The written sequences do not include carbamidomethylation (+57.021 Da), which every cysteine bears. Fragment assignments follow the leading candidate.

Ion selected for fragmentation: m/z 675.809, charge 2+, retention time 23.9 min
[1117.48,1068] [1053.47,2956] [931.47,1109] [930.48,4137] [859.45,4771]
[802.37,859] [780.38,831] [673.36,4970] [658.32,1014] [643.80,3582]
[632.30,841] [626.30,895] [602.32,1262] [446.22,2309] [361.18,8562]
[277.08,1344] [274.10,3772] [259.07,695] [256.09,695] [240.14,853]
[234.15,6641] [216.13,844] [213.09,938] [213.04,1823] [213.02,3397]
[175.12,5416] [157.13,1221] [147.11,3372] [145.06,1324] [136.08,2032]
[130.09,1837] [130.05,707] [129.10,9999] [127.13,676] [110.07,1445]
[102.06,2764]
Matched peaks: 147.11 = y1 +K, 234.15 = y2 +S, 446.22 = y4 +PD, 602.32 = y5 +R, 673.36 = y6 +A, 859.45 = y7 +W, 930.48 = y8 +A, 632.30 = y11++ +GEM[Oxidation], 145.06 = b2 +SG, 274.10 = b3 +E, 1117.48 = b10, 129.10 = y1-H2O, 130.09 = y1-NH3, 216.13 = y2-H2O, 256.09 = b3-H2O, 1053.47 = b10-CH4SO, 213.09 = internal PD, 277.08 = internal EM[Oxidation], 102.06 = immonium E
Possible peptides: {"SGEM[Oxidation]AWARPDSK": "firm"}
Chemical formula: C56H87N17O20S; Theoretical neutral mass: 1349.6034 Da; Bond coverage: 10 of 11; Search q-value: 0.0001; Neutral mass: 1349.603 Da; Residues whose order the peaks leave open: P9-D10

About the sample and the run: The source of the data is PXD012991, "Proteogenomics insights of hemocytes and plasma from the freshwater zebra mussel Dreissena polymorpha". The analysed material came from Dreissena polymorpha. Protease for the digest: trypsin. Instrument | Q Exactive.